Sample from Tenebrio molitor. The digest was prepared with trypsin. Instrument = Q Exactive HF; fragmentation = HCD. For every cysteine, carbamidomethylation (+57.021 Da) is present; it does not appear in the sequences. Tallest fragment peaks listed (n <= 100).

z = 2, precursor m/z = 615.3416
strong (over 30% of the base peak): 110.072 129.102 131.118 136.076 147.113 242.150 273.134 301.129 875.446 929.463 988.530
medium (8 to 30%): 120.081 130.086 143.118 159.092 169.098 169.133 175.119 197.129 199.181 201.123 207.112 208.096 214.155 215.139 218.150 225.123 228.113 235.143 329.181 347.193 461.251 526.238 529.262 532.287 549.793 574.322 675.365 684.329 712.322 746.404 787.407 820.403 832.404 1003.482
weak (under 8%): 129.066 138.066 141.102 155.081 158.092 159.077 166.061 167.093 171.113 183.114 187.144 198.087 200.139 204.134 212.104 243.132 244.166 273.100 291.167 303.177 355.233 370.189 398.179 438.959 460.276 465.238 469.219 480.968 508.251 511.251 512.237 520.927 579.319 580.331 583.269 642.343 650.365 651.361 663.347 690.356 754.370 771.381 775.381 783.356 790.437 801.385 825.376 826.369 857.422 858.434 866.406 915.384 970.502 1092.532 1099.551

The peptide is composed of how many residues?
Number of residues: 11.

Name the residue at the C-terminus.
K = lysine.

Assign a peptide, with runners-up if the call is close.
LQLEATNIEAK
Posterior probability: 99%
Also possible: -

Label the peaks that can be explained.
147.113 [y1], 218.150 [y2], 347.193 [y3], 460.276 [y4], 574.322 [y5], 675.365 [y6], 746.404 [y7], 875.446 [y8], 988.530 [y9], 242.150 [b2], 355.233 [b3], 129.102 [y1-18], 130.086 [y1-17], 200.139 [y2-18], 201.123 [y2-17], 329.181 [y3-18], 549.793 [y10-18^2], 225.123 [b2-17], 214.155 [a2]

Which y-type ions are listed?
y1, y2, y3, y4, y5, y6, y7, y8 and y9.

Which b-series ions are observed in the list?
b2 and b3.